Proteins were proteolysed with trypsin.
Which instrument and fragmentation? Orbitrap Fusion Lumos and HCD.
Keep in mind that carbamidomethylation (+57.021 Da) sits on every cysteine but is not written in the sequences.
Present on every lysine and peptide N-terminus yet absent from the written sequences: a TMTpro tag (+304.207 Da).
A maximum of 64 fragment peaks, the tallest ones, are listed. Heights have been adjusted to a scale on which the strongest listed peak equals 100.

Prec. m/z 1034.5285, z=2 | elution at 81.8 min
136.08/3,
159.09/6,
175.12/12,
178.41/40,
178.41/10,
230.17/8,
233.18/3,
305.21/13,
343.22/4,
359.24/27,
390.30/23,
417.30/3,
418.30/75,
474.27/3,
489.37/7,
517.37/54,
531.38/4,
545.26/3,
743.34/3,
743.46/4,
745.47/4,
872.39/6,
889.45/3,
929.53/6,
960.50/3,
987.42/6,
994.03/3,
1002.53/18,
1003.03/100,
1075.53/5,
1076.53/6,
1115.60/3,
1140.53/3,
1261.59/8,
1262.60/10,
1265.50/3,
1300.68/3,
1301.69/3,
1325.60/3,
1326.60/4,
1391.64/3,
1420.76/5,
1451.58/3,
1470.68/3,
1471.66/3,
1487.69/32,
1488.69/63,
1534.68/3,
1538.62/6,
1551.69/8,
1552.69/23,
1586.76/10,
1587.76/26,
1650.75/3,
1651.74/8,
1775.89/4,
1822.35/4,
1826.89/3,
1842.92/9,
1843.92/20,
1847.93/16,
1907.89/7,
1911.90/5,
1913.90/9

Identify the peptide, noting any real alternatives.
1. IVPEGEWGQFM(+15.99)DALR, probability 99%

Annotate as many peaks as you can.
159.09 imm(W), 175.12 y1, 305.21 tag ion, 359.24 y3, 390.30 a1, 418.30 b1, 474.27 y4, 489.37 a2, 517.37 b2, 743.46 b4, 889.45 y8-CH4SO, 929.53 b6, 1002.53 parent-CH4SO^2, 1075.53 y9-CH4SO, 1076.53 y9-CH4SO 13C, 1115.60 b7, 1261.59 y11-CH4SO, 1262.60 y11-CH4SO 13C, 1300.68 b9, 1301.69 b9 13C, 1325.60 y11, 1326.60 y11 13C, 1487.69 y13-CH4SO, 1551.69 y13, 1586.76 y14-CH4SO, 1650.75 y14

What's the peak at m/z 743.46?
Ion b4 is the peak at m/z 743.46: the first 4 residues (IVPE), charge 1+.